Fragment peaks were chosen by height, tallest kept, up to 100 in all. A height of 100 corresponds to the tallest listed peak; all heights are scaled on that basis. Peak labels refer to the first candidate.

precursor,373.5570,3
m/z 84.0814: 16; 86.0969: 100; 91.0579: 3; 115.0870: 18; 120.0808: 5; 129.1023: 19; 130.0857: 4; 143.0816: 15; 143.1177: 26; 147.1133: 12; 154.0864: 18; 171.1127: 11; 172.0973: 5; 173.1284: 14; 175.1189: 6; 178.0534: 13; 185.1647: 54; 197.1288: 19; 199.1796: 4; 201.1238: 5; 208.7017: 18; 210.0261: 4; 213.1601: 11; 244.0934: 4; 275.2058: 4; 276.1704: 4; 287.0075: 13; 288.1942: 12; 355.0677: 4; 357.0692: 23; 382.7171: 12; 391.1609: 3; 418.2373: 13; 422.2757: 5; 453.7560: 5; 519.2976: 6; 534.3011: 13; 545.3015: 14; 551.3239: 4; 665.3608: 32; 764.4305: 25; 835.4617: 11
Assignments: y1 +K 147.1133, y2 +K 275.2058, y3 +F 422.2757, y4 +E 551.3239, y5 +N 665.3608, y6 +V 764.4305, y6++ 382.7171, y7 +A 835.4617, y7++ 418.2373, y8++ +A 453.7560, b2 +LV 213.1601, y1-H2O 129.1023, y1-NH3 130.0857, a2 185.1647, int(AA-CO) 115.0870, int(AA) 143.0816, int(VA-CO) 143.1177, int(VA) 171.1127, int(NE) 244.0934, int(FK) 276.1704, int(NEF) 391.1609, immonium K-NH3 84.0814, immonium L/I 86.0969, immonium F 120.0808
Ranked matches:
- LVAAVNEFKK (confident, 99%)
Modified residues: none; Calculated mass: 1117.6495 Da; Mass error: -0.3 ppm; Intensity explained: 68%; Protein: ATP synthase subunit alpha (atpA, A0A9R0P570); Order not shown by the fragments: L1-V2

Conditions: This one is from Amycolatopsis mediterranei S699. Conditions of this sample: material: cells. Enzymatic digestion was performed using trypsin. Acquisition instrument: Q Exactive.